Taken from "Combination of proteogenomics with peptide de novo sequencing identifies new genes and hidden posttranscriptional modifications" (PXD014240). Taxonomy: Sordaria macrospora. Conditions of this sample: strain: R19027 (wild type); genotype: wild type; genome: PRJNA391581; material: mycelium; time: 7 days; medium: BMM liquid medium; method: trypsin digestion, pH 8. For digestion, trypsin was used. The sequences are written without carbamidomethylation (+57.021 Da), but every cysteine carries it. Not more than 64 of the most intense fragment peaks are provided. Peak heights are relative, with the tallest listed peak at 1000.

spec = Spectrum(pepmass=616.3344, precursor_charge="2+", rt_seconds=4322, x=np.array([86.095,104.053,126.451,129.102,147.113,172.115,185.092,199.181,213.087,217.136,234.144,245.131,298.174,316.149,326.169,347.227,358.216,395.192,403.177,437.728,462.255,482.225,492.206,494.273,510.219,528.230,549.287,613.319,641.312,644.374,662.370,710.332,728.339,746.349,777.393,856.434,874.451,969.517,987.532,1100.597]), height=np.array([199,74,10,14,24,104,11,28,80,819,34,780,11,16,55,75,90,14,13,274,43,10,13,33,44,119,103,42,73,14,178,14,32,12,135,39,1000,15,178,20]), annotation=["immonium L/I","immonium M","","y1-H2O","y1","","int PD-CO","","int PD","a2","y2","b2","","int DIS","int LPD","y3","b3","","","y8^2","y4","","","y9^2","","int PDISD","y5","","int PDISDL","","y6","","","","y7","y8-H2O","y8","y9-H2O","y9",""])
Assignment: MLLPDISDLSK - firm, 99%
Mods: none
Mass error: +1.0 ppm
Share of listed intensity explained: 92%
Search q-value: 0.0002
Protein: Dipeptidyl-peptidase V (SMACR_04565, A0A8S9A5Q7)
Termini: one end was not made by the enzyme